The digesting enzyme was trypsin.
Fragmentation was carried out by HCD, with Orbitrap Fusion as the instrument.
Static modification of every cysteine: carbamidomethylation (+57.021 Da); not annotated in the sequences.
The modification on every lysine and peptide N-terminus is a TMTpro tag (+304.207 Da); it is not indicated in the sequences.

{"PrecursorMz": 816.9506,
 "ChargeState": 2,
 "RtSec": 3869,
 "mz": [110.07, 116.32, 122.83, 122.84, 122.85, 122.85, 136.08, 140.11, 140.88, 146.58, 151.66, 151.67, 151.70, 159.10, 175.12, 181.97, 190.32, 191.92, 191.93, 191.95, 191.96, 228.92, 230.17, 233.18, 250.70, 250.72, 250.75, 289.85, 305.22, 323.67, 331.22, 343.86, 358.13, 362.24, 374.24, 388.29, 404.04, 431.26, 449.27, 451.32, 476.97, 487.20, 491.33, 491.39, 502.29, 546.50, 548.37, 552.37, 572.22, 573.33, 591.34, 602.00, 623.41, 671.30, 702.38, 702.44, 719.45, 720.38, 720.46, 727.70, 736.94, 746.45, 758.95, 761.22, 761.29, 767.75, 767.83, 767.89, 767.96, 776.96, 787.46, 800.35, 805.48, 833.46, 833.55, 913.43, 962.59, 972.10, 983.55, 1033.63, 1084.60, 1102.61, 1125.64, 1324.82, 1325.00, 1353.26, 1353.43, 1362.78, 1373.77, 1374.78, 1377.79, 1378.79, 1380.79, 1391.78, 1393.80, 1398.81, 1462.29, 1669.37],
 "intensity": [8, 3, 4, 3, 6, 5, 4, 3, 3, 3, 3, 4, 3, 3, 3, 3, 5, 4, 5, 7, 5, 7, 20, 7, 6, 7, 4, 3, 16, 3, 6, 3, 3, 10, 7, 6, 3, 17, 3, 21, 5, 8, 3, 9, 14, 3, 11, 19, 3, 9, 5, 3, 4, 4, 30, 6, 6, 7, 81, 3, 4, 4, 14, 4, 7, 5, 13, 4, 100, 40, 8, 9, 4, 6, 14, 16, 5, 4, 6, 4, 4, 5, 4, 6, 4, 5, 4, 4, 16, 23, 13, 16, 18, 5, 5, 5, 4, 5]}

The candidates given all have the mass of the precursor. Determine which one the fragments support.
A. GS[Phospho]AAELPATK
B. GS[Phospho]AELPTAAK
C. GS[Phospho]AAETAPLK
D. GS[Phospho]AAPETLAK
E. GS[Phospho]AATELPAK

A. b and y ions with a match: 11 for A, 3 for B, 7 for C, 5 for D and 5 for E.

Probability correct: 0.99
Matched peaks: 305.22 = tag ion; 362.24 = b1; 431.26 = b2-H3PO4; 451.32 = y1; 502.29 = b3-H3PO4; 552.37 = y2; 573.33 = b4-H3PO4; 623.41 = y3; 671.30 = b4; 702.38 = b5-H3PO4; 702.44 = y4-H2O; 720.46 = y4; 767.96 = prec-H3PO4(2+); 800.35 = b5; 833.55 = y5; 913.43 = b6; 962.59 = y6; 983.55 = b8-H3PO4; 1033.63 = y7; 1084.60 = b9-H3PO4